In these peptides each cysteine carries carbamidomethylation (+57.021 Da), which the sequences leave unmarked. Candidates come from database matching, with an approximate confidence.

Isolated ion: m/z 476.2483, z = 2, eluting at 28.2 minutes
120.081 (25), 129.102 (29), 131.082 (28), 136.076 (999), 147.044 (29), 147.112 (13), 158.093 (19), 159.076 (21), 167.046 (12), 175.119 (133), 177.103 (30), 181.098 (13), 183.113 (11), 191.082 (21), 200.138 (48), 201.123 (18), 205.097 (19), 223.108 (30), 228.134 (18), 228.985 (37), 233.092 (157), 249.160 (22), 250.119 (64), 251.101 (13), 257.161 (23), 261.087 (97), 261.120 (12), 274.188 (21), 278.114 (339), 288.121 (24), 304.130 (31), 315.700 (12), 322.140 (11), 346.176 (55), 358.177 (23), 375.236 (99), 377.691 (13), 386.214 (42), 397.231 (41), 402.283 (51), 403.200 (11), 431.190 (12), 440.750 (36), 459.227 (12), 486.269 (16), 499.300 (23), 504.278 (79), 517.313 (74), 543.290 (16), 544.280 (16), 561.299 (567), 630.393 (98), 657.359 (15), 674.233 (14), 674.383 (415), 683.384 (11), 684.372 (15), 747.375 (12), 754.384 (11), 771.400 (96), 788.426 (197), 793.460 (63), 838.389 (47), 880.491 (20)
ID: YNIGETVR
Conf.: 0.99
Bonds covered: 7 of 7
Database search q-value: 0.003
Order not shown by the fragments: none
What each peak is:
175.119 → y1
274.188 → y2
375.236 → y3
504.278 → y4
561.299 → y5
674.383 → y6
788.426 → y7
278.114 → b2
158.093 → y1-NH3
257.161 → y2-NH3
486.269 → y4-H2O
543.290 → y5-H2O
657.359 → y6-NH3
771.400 → y7-NH3
261.087 → b2-NH3
431.190 → b4-NH3
250.119 → a2
183.113 → internal TV-H2O
200.138 → internal NI-CO
201.123 → internal TV
228.134 → internal NI
288.121 → internal GET
136.076 → immonium Y

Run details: Conditions of this sample: organism: Metallosphaera javensis and Candidatus Micrarchaeota ARM-1; material: whole cells; treatment: co-culture with symbiont ARM-1. Enzyme: trypsin. Instrument = Orbitrap Exploris 480; fragmentation = HCD.